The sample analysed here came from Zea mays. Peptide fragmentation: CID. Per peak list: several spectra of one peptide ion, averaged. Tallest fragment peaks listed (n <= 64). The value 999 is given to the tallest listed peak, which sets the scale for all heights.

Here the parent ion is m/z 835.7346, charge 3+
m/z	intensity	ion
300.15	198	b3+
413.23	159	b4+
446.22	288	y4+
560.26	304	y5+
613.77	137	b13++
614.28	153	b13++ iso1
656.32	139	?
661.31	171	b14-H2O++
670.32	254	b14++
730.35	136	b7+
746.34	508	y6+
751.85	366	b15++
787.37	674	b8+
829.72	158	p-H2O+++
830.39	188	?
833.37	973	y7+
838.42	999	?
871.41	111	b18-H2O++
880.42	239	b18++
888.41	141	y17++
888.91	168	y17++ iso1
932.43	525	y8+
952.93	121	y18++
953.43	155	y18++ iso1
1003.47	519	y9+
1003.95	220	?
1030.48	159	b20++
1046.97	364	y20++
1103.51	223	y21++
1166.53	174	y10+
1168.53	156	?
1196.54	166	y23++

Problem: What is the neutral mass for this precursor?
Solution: Neutral mass: 2504.182 Da; formula: (m/z − 1.00728) × 3.

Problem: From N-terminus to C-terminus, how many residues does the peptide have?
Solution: 24 residues.

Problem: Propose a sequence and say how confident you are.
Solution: IGELSTEGGHTGSIYAVSWNPDSK
Estimated probability: 99%